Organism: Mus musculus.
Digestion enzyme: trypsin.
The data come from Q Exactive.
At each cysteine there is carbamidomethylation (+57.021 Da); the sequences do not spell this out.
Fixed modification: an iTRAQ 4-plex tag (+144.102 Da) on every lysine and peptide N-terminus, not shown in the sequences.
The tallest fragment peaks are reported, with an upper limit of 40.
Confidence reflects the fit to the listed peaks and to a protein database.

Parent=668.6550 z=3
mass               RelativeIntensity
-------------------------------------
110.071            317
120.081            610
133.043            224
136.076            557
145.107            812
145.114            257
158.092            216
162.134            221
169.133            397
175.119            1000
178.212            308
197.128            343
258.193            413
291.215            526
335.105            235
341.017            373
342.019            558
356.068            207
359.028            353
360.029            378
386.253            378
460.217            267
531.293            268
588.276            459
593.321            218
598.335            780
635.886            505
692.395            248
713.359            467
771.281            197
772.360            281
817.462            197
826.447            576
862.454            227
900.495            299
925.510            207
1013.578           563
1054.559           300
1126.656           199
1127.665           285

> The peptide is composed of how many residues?
It contains 15 residues.

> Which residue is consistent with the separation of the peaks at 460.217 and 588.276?
Subtraction gives 128.059, which matches the residue mass of glutamine (Q) (128.059).

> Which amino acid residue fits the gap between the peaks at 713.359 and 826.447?
The difference is 113.088, which corresponds to leucine or isoleucine (L/I), residue mass 113.084.

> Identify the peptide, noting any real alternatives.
{"ADEQTTCEVLDYFLR": "confident, 99%"}

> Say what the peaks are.
175.119 [y1 +R], 598.335 [y4 +YFL], 713.359 [y5 +D], 826.447 [y6 +L], 925.510 [y7 +V], 1054.559 [y8 +E], 460.217 [b3 +ADE], 588.276 [b4 +Q], 158.092 [y1-NH3], 772.360 [b6-H2O], 120.081 [F immonium], 133.043 [C(cam) immonium], 136.076 [Y immonium]